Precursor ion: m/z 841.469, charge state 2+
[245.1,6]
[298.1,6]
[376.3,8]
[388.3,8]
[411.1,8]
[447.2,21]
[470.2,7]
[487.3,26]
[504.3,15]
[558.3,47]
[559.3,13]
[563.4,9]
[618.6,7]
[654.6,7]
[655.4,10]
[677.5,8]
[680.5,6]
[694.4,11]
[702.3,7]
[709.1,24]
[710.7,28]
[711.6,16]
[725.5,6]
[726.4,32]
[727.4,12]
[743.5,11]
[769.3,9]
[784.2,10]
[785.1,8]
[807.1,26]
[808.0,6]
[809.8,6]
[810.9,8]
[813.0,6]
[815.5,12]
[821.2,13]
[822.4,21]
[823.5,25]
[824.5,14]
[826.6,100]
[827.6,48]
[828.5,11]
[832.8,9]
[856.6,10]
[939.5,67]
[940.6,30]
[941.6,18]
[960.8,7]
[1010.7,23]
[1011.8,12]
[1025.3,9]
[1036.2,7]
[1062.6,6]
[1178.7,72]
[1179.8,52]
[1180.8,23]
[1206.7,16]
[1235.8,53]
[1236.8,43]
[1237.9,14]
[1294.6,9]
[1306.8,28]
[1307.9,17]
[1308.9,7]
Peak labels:
y_3 +LQK	388.3
y_7	826.6
y_8 +L	939.5
y_9 +A	1010.7
y_11 +PA	1178.7
y_12 +G	1235.8
y_12^2	618.6
y_13 +A	1306.8
b_3 +NFN	376.3
b_4 +A	447.2
b_5 +G	504.3
b_8 +PAA	743.5
b_9 +L	856.6
b_13	1294.6
b_2-NH3	245.1
b_7-NH3	655.4
b_8-H2O	725.5
b_8-NH3	726.4
y_4 or b_5-NH3	487.3
precursor-H2O^2	832.8
b_8-NH3 M+1	727.4
y_7 M+1	827.6
y_8 M+1	940.6
y_9 M+1	1011.8
y_11 M+1	1179.8
y_12 M+1	1236.8
y_13 M+1	1307.9
Interpretation: NFNAGPAALPLEVLQK (confidence 0.99)
Explained intensity: 60%
Organism: Bacillus subtilis
Specificity: one end was not made by the enzyme
Residues whose order the peaks leave open: N1-N3, P6-A7, P10-V13, L14-K16

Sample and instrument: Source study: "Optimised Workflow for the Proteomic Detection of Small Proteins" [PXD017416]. This sample is of Bacillus subtilis subsp. subtilis str. 168 origin. Digest: trypsin. Fragmented by CID. Fragment tolerance: 0.5 m/z.